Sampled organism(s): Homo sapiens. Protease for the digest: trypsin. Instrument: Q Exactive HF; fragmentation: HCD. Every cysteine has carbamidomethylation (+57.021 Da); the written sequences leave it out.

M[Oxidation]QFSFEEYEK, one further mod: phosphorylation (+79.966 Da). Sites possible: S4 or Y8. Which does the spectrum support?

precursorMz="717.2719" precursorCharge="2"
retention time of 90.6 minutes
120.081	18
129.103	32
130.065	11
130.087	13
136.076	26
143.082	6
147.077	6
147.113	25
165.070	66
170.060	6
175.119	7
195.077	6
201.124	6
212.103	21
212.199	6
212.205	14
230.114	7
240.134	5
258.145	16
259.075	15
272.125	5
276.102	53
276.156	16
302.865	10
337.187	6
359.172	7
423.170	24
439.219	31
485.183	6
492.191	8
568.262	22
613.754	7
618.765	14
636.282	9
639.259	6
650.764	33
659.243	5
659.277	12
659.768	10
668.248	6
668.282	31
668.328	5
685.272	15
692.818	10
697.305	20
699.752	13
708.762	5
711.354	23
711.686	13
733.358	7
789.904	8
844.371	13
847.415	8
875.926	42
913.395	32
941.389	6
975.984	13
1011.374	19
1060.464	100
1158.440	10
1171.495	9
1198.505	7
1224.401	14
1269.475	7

Modification site S4, peptide M[Oxidation]QFS[Phospho]FEEYEK. For y3 at 439.219, y4 at 568.262 and y5 at 697.305, S4 gives a match and placement on Y8 gives none.

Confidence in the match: very strong
Peak annotations:
y1 +K: 147.113
y2 +E: 276.156
y3 +Y: 439.219
y4 +E: 568.262
y5 +E: 697.305
y6 +F: 844.371
y7 +S[Phospho]: 1011.374
y8 +F: 1158.440
b2 +M[Oxidation]Q: 276.102
b3 +F: 423.170
y1-H2O: 129.103
y1-NH3: 130.087
y2-H2O: 258.145
y7-H3PO4: 913.395
y8-H3PO4: 1060.464
y9-NH3: 1269.475
b2-CH4SO: 212.103
b2-NH3: 259.075
b3-CH4SO: 359.172
b4-H3PO4: 492.191
b5-H3PO4: 639.259
precursor-H3PO4 2+: 668.282
precursor-CH4SO 2+: 685.272
precursor-NH3 2+: 708.762
imm F: 120.081
imm Y: 136.076